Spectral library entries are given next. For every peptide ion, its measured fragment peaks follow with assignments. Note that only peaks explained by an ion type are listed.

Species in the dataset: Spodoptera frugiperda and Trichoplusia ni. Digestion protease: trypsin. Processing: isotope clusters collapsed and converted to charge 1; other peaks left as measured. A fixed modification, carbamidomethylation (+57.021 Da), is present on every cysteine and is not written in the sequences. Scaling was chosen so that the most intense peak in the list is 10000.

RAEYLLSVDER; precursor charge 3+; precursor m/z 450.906
> 718.3660|1770 "y6"
> 633.3358|7026 "b5"
> 605.2869|4119 "y5"
> 520.2514|8013 "b4"
> 492.2568|2196 "a4"
> 419.1890|2435 "y3"
> 357.1880|4656 "b3"
> 304.1617|10000 "y2"
> 175.1192|6553 "y1"
> 136.0759|4436 "imm Y"
Confidence: confident, 99%

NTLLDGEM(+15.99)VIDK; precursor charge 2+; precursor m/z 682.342
> 971.5035|2204 "y9-CH4SO"
> 922.4170|2221 "y8"
> 858.4222|2119 "y8-CH4SO"
> 807.3912|1366 "y7"
> 743.3953|1327 "y7-CH4SO"
> 449.1333|1055 "internal-DGEM(+15.99)"
> 375.2242|1592 "y3"
> 329.1819|2491 "b3"
> 262.1393|2550 "y2"
> 216.0978|6133 "b2"
> 198.0873|3160 "b2-H2O"
> 188.1029|3793 "a2"
> 147.1127|10000 "y1"
> 130.0864|5004 "y1-NH3"
> 129.1024|8806 "y1-H2O"
Confidence: confident, 99%

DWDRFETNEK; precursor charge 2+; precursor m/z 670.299
> 1224.5656|2525 "y9"
> 1193.4825|2291 "b9"
> 1165.4893|3432 "a9"
> 1064.4408|4539 "b8"
> 950.4020|2725 "b7"
> 932.3873|1883 "b7-H2O"
> 923.4587|1412 "y7"
> 849.3525|3877 "b6"
> 821.3562|1735 "a6"
> 373.1723|1427 "y3-NH3"
> 276.1551|3005 "y2"
> 274.1189|4282 "a2"
> 258.1451|6173 "y2-H2O"
> 159.0918|1651 "imm W"
> 147.1129|8509 "y1"
> 130.0864|7209 "y1-NH3"
> 129.1024|10000 "y1-H2O"
> 120.0809|2319 "imm F"
Confidence: confident, 99%

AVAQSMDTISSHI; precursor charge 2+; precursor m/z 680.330
> 990.4562|4385 "y9"
> 903.4197|1481 "y8"
> 772.3834|1909 "y7"
> 657.3607|1710 "y6"
> 443.2256|4255 "y4"
> 356.1928|3583 "y3"
> 269.1610|4607 "y2"
> 242.1501|3606 "b3"
> 171.1129|8724 "b2"
> 143.1180|10000 "a2"
> 110.0717|4916 "imm H"
Confidence: confident, 99%

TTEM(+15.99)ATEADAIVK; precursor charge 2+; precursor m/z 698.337
> 1064.5300|2184 "y10"
> 1000.5311|3678 "y10-CH4SO"
> 917.4944|7367 "y9"
> 846.4560|7045 "y8"
> 745.4085|4624 "y7"
> 616.3701|4248 "y6"
> 430.3022|4154 "y4"
> 332.1445|1885 "b3"
> 314.1342|4922 "b3-H2O"
> 277.0847|3323 "internal-EM(+15.99)"
> 259.0745|5086 "internal-EM(+15.99)-H2O"
> 246.1810|6615 "y2"
> 203.1025|5161 "b2"
> 185.1279|1871 "internal-AI"
> 185.0919|10000 "b2-H2O"
> 175.1076|5271 "a2"
> 147.1127|8442 "y1"
> 130.0863|8694 "y1-NH3"
> 129.1023|6534 "y1-H2O"
Confidence: confident, 99%